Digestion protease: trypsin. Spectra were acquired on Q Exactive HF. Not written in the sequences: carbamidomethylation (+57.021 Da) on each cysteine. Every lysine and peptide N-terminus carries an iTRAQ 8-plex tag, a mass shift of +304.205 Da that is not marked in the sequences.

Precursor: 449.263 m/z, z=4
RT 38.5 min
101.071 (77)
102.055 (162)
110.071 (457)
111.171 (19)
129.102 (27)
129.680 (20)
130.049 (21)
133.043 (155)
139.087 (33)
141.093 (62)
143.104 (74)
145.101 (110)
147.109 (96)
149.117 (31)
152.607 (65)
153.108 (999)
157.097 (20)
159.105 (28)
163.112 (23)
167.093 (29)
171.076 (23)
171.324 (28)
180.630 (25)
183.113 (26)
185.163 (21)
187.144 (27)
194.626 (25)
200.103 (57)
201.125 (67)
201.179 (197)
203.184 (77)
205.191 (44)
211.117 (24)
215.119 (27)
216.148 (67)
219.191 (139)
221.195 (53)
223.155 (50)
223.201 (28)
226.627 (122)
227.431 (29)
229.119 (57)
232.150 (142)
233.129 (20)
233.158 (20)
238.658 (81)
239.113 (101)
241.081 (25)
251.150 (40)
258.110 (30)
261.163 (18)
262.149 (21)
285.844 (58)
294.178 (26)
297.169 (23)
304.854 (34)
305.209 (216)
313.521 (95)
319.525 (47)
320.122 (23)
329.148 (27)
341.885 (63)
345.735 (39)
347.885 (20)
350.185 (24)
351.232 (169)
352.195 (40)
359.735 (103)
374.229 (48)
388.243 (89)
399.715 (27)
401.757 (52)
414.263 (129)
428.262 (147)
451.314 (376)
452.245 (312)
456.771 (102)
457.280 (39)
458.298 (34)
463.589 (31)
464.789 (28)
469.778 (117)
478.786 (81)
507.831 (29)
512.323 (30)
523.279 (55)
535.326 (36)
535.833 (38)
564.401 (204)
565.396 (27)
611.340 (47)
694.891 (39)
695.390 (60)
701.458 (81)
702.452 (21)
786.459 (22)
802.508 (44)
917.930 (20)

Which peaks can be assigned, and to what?
y1 +K 451.314
y2 +L 564.401
y3 +H 701.458
y3(2+) 351.232
y4 +T 802.508
y4(2+) 401.757
y5(2+) +L 458.298
y6(2+) +V 507.831
b1 +M[Oxidation] 452.245
b2 +A 523.279
internal-LTH 352.195
Imm-Q 101.071
Imm-E 102.055
Imm-H 110.071
cleaved tag 305.209

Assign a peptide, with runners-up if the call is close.
M[Oxidation]AQEVLTHLK [99%]